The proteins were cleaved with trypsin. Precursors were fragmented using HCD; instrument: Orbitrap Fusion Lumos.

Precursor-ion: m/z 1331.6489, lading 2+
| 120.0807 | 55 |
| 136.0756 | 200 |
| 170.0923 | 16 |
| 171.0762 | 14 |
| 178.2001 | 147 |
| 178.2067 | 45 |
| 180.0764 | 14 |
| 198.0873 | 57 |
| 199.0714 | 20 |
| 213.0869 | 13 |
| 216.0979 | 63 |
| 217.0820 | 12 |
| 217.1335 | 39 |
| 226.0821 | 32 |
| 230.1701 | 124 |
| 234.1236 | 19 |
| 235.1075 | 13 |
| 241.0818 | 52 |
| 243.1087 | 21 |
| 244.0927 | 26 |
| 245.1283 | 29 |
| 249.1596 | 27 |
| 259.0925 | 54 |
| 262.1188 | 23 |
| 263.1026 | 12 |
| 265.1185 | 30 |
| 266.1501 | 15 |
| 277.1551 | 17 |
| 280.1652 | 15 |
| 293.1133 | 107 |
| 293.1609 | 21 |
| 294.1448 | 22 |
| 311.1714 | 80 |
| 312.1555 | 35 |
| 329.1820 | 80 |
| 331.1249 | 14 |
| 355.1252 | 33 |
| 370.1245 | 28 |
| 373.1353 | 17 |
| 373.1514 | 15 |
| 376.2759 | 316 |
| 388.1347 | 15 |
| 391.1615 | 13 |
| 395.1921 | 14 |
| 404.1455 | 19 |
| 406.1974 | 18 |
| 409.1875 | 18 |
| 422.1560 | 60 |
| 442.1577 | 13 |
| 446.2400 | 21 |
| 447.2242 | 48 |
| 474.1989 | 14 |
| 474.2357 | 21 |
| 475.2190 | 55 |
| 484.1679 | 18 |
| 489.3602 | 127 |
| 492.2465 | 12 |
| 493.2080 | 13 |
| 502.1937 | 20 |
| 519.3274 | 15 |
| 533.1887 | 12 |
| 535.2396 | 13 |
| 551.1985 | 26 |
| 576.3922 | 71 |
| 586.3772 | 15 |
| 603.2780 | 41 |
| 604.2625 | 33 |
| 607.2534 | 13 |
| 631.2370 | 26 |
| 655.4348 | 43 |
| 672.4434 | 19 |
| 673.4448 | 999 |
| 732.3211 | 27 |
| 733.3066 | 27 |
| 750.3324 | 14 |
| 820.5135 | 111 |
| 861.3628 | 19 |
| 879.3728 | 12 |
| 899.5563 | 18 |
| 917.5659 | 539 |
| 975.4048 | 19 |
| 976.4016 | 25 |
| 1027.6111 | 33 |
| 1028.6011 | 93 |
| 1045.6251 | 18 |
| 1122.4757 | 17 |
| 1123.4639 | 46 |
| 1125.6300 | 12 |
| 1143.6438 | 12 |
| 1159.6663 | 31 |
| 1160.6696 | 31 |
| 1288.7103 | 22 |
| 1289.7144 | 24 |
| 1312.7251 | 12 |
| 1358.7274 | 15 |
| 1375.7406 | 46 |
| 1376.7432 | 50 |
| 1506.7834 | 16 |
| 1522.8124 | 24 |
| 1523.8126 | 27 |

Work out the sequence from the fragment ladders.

From precursor m/z 1331.6489 and charge 2+, the neutral mass comes to 2661.283 Da.

The y ions, taken from the C-terminus, build up from water plus a proton (19.018):
y1 376.2759: +357.2581 = K(+229.16)
y2 489.3602: +113.0843 = L/I
y3 576.3922: +87.0320 = S
y4 673.4448: +97.0526 = P
y5 820.5135: +147.0687 = F
y6 917.5659: +97.0524 = P
y7 1045.6251: +128.0592 = Q
y8 1159.6663: +114.0412 = N
y9 1288.7103: +129.0440 = E
y10 1375.7406: +87.0303 = S
y11 1522.8124: +147.0718 = F
What remains between the final y ion and the whole peptide (MH+)? 1139.48 = a stretch of undetermined residues

b ladder, read from the N-terminal end, beginning with a proton (1.007):
b2 216.0979: +215.0906 = a gap, perhaps N + T, or Q + S
b3 329.1820: +113.0841 = L/I
b4 492.2465: +163.0645 = Y
b6 750.3324: +258.0859 = tentatively E + E
b7 879.3728: +129.0404 = E

The complement of y 1522.8124 lies 261.11 from b 879.3728: a gap, perhaps F + N

That gives <gap 215.0906>LY<gap 258.0859>E<gap 261.11>FSENQPFPSLK(tmt); these steps do not settle the rest. L stands for leucine or isoleucine, which have the same mass.

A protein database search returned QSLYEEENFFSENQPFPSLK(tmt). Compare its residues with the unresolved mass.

QS accounts for the 215.0906 gap (calc. 215.091).
EE accounts for the 258.0859 gap (calc. 258.085).
NF accounts for the 261.11 gap (calc. 261.111).
Its calculated mass is 2661.280 Da, and the precursor gives 2661.283.

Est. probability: 0.99
Matched peaks:
- 120.0807: immonium F
- 136.0756: immonium Y
- 198.0873: b2-18
- 199.0714: b2-17
- 216.0979: b2
- 217.0820: internal-SE
- 217.1335: internal-PF-28
- 226.0821: internal-EN-18
- 230.1701: whole tag
- 234.1236: internal-NF-28
- 235.1075: internal-FS
- 241.0818: internal-EE-18
- 243.1087: internal-NQ
- 244.0927: internal-EN
- 245.1283: internal-PF
- 249.1596: internal-LY-28
- 259.0925: internal-EE
- 262.1188: internal-NF
- 265.1185: internal-YE-28
- 277.1551: internal-LY
- 293.1133: internal-YE
- 311.1714: b3-18
- 312.1555: b3-17
- 329.1820: b3
- 331.1249: internal-SEN
- 355.1252: internal-EEN-18
- 370.1245: internal-EEE-18
- 373.1353: internal-EEN
- 373.1514: internal-ENF-18
- 376.2759: y1
- 388.1347: internal-EEE
- 391.1615: internal-ENF
- 404.1455: internal-YEE-18
- 406.1974: internal-LYE
- 409.1875: internal-NFF
- 422.1560: internal-YEE
- 474.2357: b4-18
- 475.2190: b4-17
- 489.3602: y2
- 492.2465: b4
- 535.2396: internal-LYEE
- 551.1985: internal-YEEE
- 576.3922: y3
- 603.2780: b5-18
- 604.2625: b5-17
- 655.4348: y4-18
- 673.4448: y4
- 732.3211: b6-18
- 733.3066: b6-17
- 750.3324: b6
- 820.5135: y5
- 861.3628: b7-18
- 879.3728: b7
- 899.5563: y6-18
- 917.5659: y6
- 975.4048: b8-18
- 1027.6111: y7-18
- 1028.6011: y7-17
- 1045.6251: y7
- 1122.4757: b9-18
- 1123.4639: b9-17
- 1159.6663: y8
- 1160.6696: y8 isotope
- 1288.7103: y9
- 1289.7144: y9 isotope
- 1358.7274: y10-17
- 1375.7406: y10
- 1376.7432: y10 isotope
- 1522.8124: y11
- 1523.8126: y11 isotope